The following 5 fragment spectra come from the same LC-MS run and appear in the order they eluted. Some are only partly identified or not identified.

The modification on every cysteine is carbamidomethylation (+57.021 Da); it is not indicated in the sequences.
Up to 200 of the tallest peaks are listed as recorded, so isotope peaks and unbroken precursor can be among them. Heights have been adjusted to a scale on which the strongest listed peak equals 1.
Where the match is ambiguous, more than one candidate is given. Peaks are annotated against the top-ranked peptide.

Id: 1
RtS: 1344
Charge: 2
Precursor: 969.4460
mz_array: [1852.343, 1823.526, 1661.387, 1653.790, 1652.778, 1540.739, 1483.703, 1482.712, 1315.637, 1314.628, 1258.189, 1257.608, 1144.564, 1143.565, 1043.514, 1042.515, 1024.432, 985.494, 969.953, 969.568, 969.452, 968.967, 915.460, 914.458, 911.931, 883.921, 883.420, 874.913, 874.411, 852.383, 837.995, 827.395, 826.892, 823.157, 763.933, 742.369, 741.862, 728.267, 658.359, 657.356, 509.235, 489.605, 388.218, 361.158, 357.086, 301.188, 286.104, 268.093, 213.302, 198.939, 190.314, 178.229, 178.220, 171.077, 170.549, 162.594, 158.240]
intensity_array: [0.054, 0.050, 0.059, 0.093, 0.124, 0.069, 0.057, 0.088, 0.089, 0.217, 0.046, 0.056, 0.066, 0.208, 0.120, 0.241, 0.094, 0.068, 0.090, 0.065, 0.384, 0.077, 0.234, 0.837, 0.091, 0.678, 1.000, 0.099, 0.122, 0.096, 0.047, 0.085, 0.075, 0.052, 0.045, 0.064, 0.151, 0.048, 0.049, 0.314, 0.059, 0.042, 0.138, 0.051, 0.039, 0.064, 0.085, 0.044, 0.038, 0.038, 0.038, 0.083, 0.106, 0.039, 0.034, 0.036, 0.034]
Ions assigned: int(GP(+15.99)) (171.077), b_3-H2O (268.093), b_3 (286.104), y_3 (301.188), y_4 (388.218), int(P(+15.99)P(+15.99)GPAG) (509.235), y_7 (657.356), y_7 isotope (658.359), y_17++ (741.862), y_17++ isotope (742.369), y_19++ (826.892), y_19++ isotope (827.395), y_20-H2O++ (874.411), y_20-H2O++ isotope (874.913), y_20++ (883.420), y_20++ isotope (883.921), y_21++ (911.931), y_10 (914.458), y_10 isotope (915.460), y_11 (985.494), b_12 (1024.432), y_12 (1042.515), y_12 isotope (1043.514), y_13 (1143.565), y_13 isotope (1144.564), y_14 (1257.608), y_15 (1314.628), y_15 isotope (1315.637), y_17 (1482.712), y_17 isotope (1483.703), y_19 (1652.778), y_19 isotope (1653.790)
Proposed sequence: DGP(+15.99)P(+15.99)GPAGNTGAP(+15.99)GSP(+15.99)GVSGPK
ID confidence: 75%
Alternative assignments: none found

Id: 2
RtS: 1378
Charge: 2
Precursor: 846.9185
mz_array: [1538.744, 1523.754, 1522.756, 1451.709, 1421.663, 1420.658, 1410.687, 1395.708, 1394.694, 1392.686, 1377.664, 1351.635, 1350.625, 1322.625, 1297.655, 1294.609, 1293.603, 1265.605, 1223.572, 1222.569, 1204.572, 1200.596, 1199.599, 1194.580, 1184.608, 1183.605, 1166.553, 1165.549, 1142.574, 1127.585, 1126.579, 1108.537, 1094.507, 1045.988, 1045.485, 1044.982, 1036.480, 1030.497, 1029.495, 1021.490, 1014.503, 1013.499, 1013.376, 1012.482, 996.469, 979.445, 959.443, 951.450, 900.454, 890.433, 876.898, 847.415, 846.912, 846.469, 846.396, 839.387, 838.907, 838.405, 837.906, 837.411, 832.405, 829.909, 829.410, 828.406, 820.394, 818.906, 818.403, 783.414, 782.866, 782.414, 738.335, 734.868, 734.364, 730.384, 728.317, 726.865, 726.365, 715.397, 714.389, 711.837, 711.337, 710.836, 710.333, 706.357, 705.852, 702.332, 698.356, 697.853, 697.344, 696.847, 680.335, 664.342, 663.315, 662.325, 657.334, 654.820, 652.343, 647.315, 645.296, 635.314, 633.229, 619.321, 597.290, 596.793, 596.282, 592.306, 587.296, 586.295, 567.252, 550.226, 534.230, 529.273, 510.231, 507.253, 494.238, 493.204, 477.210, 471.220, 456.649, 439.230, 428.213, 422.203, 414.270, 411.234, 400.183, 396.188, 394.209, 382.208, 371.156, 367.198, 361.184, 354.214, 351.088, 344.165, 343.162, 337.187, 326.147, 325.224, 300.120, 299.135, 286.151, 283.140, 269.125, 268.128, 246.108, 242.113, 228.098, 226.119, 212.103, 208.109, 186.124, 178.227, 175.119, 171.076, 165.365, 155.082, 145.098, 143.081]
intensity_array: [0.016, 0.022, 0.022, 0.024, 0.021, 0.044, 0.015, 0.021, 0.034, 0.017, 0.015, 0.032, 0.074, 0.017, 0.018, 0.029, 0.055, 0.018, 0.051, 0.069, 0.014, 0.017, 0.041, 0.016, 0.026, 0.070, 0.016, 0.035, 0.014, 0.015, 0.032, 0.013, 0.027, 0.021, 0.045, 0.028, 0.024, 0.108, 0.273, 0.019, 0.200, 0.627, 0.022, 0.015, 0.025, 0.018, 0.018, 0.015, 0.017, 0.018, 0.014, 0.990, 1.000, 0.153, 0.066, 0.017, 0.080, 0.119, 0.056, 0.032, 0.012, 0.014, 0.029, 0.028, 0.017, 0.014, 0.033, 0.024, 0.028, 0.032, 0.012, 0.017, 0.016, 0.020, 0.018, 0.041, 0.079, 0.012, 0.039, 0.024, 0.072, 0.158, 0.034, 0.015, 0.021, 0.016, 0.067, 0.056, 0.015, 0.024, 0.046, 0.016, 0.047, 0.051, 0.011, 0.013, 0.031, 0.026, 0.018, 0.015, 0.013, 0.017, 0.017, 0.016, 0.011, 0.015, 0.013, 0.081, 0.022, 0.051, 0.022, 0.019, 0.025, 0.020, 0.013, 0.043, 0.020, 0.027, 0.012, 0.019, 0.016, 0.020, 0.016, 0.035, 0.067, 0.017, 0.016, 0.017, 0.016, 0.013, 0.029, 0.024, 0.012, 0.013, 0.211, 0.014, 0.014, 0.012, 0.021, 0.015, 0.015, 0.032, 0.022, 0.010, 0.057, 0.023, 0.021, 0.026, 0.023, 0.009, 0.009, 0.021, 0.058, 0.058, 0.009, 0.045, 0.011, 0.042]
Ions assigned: a_2 (143.081), int(GP) (155.082), b_2 (171.076), y_1 (175.119), int(KG) (186.124), int(PN) (212.103), int(AGP) (226.119), b_3 (242.113), int(GPN) (269.125), int(GPAG) (283.140), y_2-H2O (286.151), b_4 (299.135), int(P(+15.99)GE) (300.120), int(GPNG) (326.147), int(KGPA) (354.214), y_3 (361.184), int(PNGI) (382.208), b_5 (396.188), int(P(+15.99)GEK) (428.213), b_6-NH3 (493.204), y_10++ (507.253), b_6 (510.231), y_5 (529.273), b_7-NH3 (550.226), b_7 (567.252), y_6 (586.295), y_6 isotope (587.296), y_12++ (592.306), a_8 (652.343), b_8-H2O (662.325), b_8-NH3 (663.315), b_8 (680.335), y_14++ (697.853), y_14++ isotope (698.356), y_7 (714.389), y_7 isotope (715.397), y_15++ (726.365), y_15++ isotope (726.865), y_17++ (818.403), y_17++ isotope (818.906), prec-H2O++ (837.906), prec-NH3++ (838.405), prec-NH3++ isotope (838.907), prec++ (846.912), prec++ isotope (847.415), y_9 (900.454), a_11 (951.450), b_11 (979.445), y_10-NH3 (996.469), y_10 (1013.499), y_10 isotope (1014.503), y_11 (1126.579), y_11 isotope (1127.585), y_12 (1183.605), y_12 isotope (1184.608), y_13 (1297.655), y_14-NH3 (1377.664), y_14 (1394.694), y_14 isotope (1395.708), y_16 (1522.756), y_16 isotope (1523.754)
Proposed sequence: GP(+15.99)AGPNGIP(+15.99)GEKGPAGER
ID confidence: 60%
Alternative assignments: GPAGP(+15.99)NGIP(+15.99)GEKGPAGER, probability 15%
The peaks do not settle the modification site.

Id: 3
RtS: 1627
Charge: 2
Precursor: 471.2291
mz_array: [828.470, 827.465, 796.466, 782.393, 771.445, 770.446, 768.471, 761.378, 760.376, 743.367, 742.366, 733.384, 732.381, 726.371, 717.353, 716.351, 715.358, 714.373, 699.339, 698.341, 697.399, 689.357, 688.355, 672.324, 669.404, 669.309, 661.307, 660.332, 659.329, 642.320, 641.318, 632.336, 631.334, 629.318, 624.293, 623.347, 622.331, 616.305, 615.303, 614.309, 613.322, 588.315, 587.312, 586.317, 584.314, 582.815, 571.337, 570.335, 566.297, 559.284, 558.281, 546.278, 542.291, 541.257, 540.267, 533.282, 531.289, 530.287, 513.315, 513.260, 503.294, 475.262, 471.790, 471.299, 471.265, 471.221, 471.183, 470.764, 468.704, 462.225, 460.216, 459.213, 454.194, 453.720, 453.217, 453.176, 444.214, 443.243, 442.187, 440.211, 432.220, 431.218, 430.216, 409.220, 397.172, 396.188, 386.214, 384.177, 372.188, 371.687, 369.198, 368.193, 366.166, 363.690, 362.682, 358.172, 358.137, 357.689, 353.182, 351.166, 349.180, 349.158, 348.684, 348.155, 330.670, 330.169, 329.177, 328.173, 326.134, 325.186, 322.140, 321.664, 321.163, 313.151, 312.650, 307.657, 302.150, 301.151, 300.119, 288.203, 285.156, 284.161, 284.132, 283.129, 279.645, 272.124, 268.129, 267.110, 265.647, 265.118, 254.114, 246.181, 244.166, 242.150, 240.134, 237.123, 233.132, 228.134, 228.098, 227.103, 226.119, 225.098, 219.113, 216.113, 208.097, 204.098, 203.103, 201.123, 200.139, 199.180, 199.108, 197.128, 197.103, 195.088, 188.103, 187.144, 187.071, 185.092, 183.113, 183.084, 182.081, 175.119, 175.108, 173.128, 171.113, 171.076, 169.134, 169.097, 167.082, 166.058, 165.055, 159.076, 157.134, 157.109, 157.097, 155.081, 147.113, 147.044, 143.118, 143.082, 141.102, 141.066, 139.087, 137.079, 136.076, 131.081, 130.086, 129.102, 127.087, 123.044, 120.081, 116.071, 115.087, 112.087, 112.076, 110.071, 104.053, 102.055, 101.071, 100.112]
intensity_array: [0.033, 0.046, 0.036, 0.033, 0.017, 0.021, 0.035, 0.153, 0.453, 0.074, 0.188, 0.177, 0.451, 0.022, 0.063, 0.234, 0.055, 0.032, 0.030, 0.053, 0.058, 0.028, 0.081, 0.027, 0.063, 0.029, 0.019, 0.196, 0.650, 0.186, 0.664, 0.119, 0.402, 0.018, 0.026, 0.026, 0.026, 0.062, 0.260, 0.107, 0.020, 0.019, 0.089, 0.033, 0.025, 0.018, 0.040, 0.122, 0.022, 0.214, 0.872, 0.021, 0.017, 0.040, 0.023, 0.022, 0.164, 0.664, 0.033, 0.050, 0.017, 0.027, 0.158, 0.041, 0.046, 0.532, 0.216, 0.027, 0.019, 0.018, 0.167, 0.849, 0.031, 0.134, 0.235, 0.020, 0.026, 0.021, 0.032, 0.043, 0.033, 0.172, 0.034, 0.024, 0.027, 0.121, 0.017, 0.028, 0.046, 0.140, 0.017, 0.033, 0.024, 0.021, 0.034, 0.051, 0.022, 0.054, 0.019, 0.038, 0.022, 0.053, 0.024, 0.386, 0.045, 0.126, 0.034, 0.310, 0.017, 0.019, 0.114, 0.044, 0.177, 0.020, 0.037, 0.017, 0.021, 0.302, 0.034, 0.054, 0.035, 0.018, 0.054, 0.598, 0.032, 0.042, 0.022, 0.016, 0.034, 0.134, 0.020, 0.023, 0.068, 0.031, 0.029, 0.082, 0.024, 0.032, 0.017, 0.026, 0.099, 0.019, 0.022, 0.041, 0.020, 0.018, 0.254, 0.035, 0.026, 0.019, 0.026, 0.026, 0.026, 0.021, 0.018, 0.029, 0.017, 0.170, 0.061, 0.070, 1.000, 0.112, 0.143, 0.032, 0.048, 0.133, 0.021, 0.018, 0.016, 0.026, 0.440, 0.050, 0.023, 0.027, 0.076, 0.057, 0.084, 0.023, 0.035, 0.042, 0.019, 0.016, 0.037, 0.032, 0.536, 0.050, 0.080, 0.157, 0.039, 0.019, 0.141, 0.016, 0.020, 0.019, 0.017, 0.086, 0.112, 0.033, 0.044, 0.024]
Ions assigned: M immonium (104.053), R-NH3 immonium (112.087), Y immonium (136.076), Y immonium isotope (137.079), int(VT-CO) (173.128), int(TT-CO) (175.108), y_1 (182.081), y_1 isotope (183.084), int(VT-H2O) (183.113), int(TT-H2O) (185.092), b_2-NH3 (197.103), int(VT) (201.123), int(TT) (203.103), y_2-H2O (265.118), b_5++ (279.645), y_2 (283.129), y_2 isotope (284.132), b_6-H2O++ (321.163), b_6-H2O++ isotope (321.664), b_3 (328.173), b_3 isotope (329.177), b_6++ (330.169), b_6++ isotope (330.670), y_3-H2O (366.166), b_7-H2O++ (371.687), b_7-H2O++ isotope (372.188), y_3 (384.177), a_4 (431.218), a_4 isotope (432.220), b_4-NH3 (442.187), b_4 (459.213), b_4 isotope (460.216), prec-H2O++ (462.225), a_5 (530.287), a_5 isotope (531.289), b_5-H2O (540.267), b_5-NH3 (541.257), b_5 (558.281), b_5 isotope (559.284), a_6 (631.334), a_6 isotope (632.336), b_6-H2O (641.318), b_6-H2O isotope (642.320), b_6 (659.329), b_6 isotope (660.332), a_7 (732.381), a_7 isotope (733.384), b_7-H2O (742.366), b_7-H2O isotope (743.367), b_7 (760.376), b_7 isotope (761.378)
Proposed sequence: RGNMVTTY
ID confidence: 98%
Alternative assignments: none found

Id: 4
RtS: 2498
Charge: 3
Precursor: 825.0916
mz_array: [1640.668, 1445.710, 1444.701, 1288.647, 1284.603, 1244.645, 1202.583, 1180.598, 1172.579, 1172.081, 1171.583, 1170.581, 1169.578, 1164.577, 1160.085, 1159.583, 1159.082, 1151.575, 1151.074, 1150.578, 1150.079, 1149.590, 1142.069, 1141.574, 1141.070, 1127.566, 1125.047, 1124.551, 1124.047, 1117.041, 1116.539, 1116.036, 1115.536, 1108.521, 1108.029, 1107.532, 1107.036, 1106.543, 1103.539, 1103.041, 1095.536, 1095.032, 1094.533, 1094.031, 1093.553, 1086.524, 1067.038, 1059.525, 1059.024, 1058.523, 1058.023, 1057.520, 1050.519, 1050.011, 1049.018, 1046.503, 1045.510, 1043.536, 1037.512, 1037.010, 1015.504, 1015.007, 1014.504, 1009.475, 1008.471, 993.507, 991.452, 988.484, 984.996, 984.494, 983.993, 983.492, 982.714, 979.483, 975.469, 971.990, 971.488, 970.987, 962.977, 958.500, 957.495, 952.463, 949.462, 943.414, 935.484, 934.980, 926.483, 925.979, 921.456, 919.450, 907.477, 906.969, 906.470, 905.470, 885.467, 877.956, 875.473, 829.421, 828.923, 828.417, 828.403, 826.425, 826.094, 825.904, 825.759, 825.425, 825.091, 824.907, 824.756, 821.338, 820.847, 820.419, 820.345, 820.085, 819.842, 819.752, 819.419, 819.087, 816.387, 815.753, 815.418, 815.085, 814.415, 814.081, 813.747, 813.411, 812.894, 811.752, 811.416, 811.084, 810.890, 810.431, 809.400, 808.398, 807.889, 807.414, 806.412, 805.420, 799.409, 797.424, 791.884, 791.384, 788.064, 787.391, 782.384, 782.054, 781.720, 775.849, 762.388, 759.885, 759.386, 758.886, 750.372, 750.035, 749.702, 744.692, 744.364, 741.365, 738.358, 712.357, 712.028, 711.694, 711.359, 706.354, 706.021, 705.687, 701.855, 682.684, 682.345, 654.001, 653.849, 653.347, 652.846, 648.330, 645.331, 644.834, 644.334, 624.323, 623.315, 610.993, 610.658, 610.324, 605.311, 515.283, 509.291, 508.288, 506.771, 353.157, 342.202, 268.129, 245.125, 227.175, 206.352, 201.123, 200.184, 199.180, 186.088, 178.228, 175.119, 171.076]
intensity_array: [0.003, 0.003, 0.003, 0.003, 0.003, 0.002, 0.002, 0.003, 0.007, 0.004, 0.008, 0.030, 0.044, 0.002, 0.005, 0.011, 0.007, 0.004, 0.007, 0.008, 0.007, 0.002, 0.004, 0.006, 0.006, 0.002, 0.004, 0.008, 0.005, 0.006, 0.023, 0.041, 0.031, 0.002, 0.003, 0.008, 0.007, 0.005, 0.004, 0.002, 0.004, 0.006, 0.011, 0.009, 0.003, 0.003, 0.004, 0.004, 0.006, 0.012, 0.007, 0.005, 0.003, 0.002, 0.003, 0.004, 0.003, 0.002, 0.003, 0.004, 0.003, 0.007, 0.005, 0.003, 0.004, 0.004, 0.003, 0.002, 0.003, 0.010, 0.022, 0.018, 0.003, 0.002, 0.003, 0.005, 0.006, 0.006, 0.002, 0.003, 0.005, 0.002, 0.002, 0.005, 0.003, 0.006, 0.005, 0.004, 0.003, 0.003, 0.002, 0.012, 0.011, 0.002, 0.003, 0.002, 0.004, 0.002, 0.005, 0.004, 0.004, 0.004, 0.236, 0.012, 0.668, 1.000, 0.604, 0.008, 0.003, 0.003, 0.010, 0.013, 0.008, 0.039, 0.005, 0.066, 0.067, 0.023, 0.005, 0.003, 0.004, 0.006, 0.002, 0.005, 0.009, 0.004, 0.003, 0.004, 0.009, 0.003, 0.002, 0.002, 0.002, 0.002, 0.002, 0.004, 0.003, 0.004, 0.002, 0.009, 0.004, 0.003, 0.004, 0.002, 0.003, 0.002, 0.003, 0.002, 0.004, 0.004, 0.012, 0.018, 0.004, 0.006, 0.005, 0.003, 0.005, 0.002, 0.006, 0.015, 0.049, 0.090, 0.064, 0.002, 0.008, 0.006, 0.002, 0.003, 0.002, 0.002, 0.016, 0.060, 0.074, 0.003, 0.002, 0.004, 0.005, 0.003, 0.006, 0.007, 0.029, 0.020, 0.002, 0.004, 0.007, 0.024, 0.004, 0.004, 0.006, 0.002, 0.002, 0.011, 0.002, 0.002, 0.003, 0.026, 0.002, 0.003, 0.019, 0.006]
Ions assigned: y_1 (175.119), a_2 (199.180), a_2 isotope (200.184), b_2 (227.175), y_2-NH3 (245.125), b_3 (342.202), y_8-NH3++ (506.771), y_4 (508.288), y_4 isotope (509.291), y_8++ (515.283), y_5 (623.315), y_5 isotope (624.323), y_11-NH3++ (644.334), y_11-NH3++ isotope (644.834), y_11-NH3++ 2nd isotope (645.331), y_11++ (652.846), y_11++ isotope (653.347), y_11++ 2nd isotope (653.849), y_19+++ (711.359), y_19+++ isotope (711.694), y_19+++ 2nd isotope (712.028), y_19+++ 3rd isotope (712.357), y_20+++ (749.702), y_20+++ isotope (750.035), y_20+++ 2nd isotope (750.372), y_13++ (758.886), y_13++ isotope (759.386), y_13++ 2nd isotope (759.885), y_6-NH3 (762.388), y_21+++ (787.391), b_15++ (791.384), b_15++ isotope (791.884), prec-H2O+++ (819.087), prec-NH3+++ (819.419), prec-NH3+++ isotope (819.752), prec-NH3+++ 2nd isotope (820.085), prec-NH3+++ 3rd isotope (820.419), prec+++ (825.091), prec+++ isotope (825.425), prec+++ 2nd isotope (825.759), prec+++ 3rd isotope (826.094), y_14-NH3++ (828.417), y_14-NH3++ isotope (828.923), y_14-NH3++ 2nd isotope (829.421), y_7-NH3 (875.473), y_15-NH3++ (877.956), y_16-NH3++ (906.470), y_16-NH3++ isotope (906.969), y_16-NH3++ 2nd isotope (907.477), b_17++ (925.979), b_17++ isotope (926.483), b_9 (957.495), b_9 isotope (958.500), y_17-NH3++ (970.987), y_17-NH3++ isotope (971.488), y_17-NH3++ 2nd isotope (971.990), b_18++ (983.492), b_18++ isotope (983.993), b_18++ 2nd isotope (984.494), b_18++ 3rd isotope (984.996), y_18-NH3++ (1014.504), y_18-NH3++ isotope (1015.007), y_18-NH3++ 2nd isotope (1015.504), y_19-H2O++ (1057.520), y_19-H2O++ isotope (1058.023), y_19-H2O++ 2nd isotope (1058.523), y_19-H2O++ 3rd isotope (1059.024), y_20-NH3++ (1115.536), y_20-NH3++ isotope (1116.036), y_20-NH3++ 2nd isotope (1116.539), y_20-NH3++ 3rd isotope (1117.041), y_20++ (1124.047), y_20++ isotope (1124.551), y_20++ 2nd isotope (1125.047), b_21-H2O++ (1141.070), b_21-H2O++ isotope (1141.574), b_21-H2O++ 2nd isotope (1142.069), b_21++ (1150.079), b_21++ isotope (1150.578), b_21++ 2nd isotope (1151.074), b_21++ 3rd isotope (1151.575), b_11 (1169.578), b_11 isotope (1170.581), b_11 2nd isotope (1171.583), b_11 3rd isotope (1172.579), y_21++ (1180.598), b_14 (1444.701), b_14 isotope (1445.710)
Proposed sequence: LIDSSEGVRPDGFAHIRDFVSR
ID confidence: 99%
Alternative assignments: none found

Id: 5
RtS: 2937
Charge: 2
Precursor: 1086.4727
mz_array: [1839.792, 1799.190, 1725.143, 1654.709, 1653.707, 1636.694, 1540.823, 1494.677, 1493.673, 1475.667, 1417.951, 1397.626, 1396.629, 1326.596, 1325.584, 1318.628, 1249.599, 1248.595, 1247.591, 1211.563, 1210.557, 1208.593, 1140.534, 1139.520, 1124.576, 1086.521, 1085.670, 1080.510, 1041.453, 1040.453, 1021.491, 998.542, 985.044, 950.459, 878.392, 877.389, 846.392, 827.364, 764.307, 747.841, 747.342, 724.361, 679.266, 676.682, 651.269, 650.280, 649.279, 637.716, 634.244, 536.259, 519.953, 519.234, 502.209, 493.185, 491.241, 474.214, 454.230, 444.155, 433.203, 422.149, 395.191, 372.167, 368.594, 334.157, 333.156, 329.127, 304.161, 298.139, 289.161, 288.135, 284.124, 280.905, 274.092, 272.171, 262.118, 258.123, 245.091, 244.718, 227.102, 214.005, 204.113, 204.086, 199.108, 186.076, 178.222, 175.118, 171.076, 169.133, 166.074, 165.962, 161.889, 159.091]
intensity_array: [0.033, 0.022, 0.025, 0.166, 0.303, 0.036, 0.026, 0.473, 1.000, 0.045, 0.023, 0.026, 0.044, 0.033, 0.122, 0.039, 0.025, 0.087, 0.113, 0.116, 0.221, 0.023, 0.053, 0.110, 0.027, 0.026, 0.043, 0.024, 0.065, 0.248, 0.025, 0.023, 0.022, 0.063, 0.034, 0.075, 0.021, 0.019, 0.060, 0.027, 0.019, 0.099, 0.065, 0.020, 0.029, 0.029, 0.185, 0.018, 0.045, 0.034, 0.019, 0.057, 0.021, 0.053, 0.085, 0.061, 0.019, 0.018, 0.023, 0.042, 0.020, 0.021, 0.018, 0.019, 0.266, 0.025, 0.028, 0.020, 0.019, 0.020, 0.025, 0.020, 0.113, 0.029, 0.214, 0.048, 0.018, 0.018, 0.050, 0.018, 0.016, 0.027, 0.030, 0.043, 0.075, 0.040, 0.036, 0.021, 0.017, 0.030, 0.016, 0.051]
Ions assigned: W immonium (159.091), y_1 (175.118), b_2-NH3 (245.091), int(AW) (258.123), b_2 (262.118), int(PAD) (284.124), y_2 (304.161), int(CPA) (329.127), b_3 (333.156), b_3 isotope (334.157), int(NAW) (372.167), y_3 (433.203), int(CPAD) (444.155), int(PADAV) (454.230), a_4 (491.241), b_4-NH3 (502.209), b_4 (519.234), y_5 (649.279), y_5 isotope (650.280), a_5 (651.269), b_5 (679.266), y_13++ (747.342), y_13++ isotope (747.841), y_6 (764.307), y_14++ (827.364), y_7 (877.389), y_7 isotope (878.392), y_8 (1040.453), y_8 isotope (1041.453), y_9 (1139.520), y_10 (1210.557), y_10 isotope (1211.563), y_11 (1325.584), y_11 isotope (1326.596), y_12 (1396.629), y_12 isotope (1397.626), y_13-H2O (1475.667), y_13 (1493.673), y_13 isotope (1494.677), y_14 (1653.707), y_14 isotope (1654.709), y_15 (1839.792)
Proposed sequence: FNAWCPADAVYLDSEEER
ID confidence: 99%
Alternative assignments: none found

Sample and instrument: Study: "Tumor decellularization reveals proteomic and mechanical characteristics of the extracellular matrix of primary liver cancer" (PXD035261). Taxon: Homo sapiens. Enzyme used for proteolysis: trypsin. The mass spectrometer used was Orbitrap Fusion Lumos, with HCD as the fragmentation method.